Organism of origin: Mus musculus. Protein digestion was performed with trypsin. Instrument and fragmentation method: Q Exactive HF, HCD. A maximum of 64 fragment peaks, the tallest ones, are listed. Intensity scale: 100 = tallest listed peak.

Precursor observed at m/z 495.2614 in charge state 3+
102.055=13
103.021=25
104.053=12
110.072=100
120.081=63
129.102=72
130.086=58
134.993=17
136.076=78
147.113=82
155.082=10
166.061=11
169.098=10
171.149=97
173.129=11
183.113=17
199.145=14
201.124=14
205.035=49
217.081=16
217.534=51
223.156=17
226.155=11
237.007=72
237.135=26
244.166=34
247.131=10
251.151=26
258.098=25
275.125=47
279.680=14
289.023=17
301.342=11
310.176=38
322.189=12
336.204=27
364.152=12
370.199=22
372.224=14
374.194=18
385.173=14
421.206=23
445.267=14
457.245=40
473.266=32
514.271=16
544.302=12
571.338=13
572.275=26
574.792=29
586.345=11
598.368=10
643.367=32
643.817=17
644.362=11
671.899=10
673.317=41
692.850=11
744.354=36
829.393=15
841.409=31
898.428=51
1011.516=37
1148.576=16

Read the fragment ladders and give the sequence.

Precursor record: m/z 495.2614 | charge 3+ | neutral mass 1482.762 Da.

The y-ion series, read from the C-terminus, with a start of 19.018 (water plus a proton):
y1 147.113: +128.095 = K
y2 310.176: +163.063 = Y
y3 457.245: +147.069 = F
y4 572.275: +115.030 = D
y5 673.317: +101.042 = T
y6 744.354: +71.037 = A
y7 841.409: +97.055 = P
y8 898.428: +57.019 = G
y9 1011.516: +113.088 = L/I
y10 1148.576: +137.060 = H
Last y ion to MH+: 335.19 = a gap (residues unknown)

b fragments, read from the N-terminus, starting with one proton (1.007):
b2 199.145: +198.138 = a gap consistent with V + V
b3 336.204: +137.059 = H
b4 473.266: +137.062 = H
b5 586.345: +113.079 = L/I
b6 643.367: +57.022 = G

Sequence with mass gaps: [gap 198.138]HHLGPATDFYK. Mass does not tell L from I, so L stands for either.

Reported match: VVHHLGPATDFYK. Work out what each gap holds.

VV accounts for the 198.138 gap (calc. 198.137).
Its calculated mass is 1482.762 Da, and the precursor gives 1482.762.

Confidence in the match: confident
Ions assigned:
  110.072 imm(H)
  120.081 imm(F)
  129.102 y1-H2O
  130.086 y1-NH3
  136.076 imm(Y)
  147.113 y1
  155.082 internal GP
  169.098 internal PA
  171.149 a2
  199.145 b2
  217.081 internal TD
  223.156 internal HL-CO
  237.135 b4 2+
  247.131 internal HH-CO
  251.151 internal HL
  275.125 internal HH
  310.176 y2
  322.189 b6 2+
  336.204 b3
  364.152 internal TDF
  374.194 internal VHH
  385.173 internal PATD
  421.206 y7 2+
  445.267 a4
  457.245 y3
  473.266 b4
  514.271 b10 2+
  572.275 y4
  574.792 y10 2+
  586.345 b5
  643.367 b6
  673.317 y5
  692.850 y12 2+
  744.354 y6
  841.409 y7
  898.428 y8
  1011.516 y9
  1148.576 y10